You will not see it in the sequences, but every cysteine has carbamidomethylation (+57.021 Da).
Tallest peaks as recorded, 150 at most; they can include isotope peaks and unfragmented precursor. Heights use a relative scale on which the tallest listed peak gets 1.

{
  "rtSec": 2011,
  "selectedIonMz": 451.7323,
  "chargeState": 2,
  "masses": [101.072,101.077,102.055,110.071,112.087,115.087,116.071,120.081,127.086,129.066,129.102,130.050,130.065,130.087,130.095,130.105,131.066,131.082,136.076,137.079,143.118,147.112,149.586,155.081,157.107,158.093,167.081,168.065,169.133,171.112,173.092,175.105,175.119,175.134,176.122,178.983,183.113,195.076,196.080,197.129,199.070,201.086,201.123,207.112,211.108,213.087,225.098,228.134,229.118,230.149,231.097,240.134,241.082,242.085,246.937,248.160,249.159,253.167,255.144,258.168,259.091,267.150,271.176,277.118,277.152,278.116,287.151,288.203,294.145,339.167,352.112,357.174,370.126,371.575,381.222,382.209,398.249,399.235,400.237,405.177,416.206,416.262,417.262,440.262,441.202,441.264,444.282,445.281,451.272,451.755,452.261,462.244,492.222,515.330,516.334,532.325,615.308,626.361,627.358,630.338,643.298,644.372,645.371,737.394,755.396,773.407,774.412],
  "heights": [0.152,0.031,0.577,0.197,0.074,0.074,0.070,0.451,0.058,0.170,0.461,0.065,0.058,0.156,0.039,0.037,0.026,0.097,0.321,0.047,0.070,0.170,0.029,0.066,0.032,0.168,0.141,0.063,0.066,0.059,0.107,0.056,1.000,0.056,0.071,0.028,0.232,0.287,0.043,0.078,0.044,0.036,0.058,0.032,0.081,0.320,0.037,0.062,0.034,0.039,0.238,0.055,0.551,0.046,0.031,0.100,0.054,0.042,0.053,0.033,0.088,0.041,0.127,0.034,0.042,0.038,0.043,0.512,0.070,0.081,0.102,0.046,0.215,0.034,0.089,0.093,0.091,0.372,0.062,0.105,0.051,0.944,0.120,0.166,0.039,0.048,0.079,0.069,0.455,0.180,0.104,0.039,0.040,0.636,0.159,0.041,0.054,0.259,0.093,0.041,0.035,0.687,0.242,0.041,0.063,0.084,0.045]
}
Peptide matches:
1. EEEVQLR (99%)
Mods: none | Chemical formula: C37H63N11O15 | Calculated mass: 901.4505 Da | Mass error: -0.5 ppm | Intensity explained: 52% | Bonds covered: 5 of 6 | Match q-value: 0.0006
Fragment assignments:
- y1+ +R, 175.119
- y2+ +L, 288.203
- y3+ +Q, 416.262
- y4+ +V, 515.330
- y4++, 258.168
- y5+ +E, 644.372
- b2+ +EE, 259.091
- y1-H2O+, 157.107
- y1-NH3+, 158.093
- y2-NH3+, 271.176
- y3-H2O+, 398.249
- y3-NH3+, 399.235
- y5-H2O+, 626.361
- b2-H2O+, 241.082
- b3-H2O+, 370.126
- a1+, 102.055
- a2+, 231.097
- int. EV-CO, 201.123
- int. EV-H2O, 211.108
- int. VQ, 228.134
- int. EV, 229.118
- int. EVQ-H2O, 339.167
- int. EVQ, 357.174
- imm(Q), 101.072
- imm(R-NH3), 112.087
- y1+ isotope, 176.122
- b2-H2O+ isotope, 242.085
- y3-NH3+ isotope, 400.237
- y3+ isotope, 417.262
- y4+ isotope, 516.334
- y5+ isotope, 645.371

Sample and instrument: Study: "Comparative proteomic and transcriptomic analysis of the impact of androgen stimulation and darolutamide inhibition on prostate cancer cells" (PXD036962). Sample species: Homo sapiens. Recorded for this sample: strain: VCaP; material: prostate cancer cell line. Cleavage enzyme: trypsin. The mass spectrometer used was Q Exactive Plus, with HCD as the fragmentation method.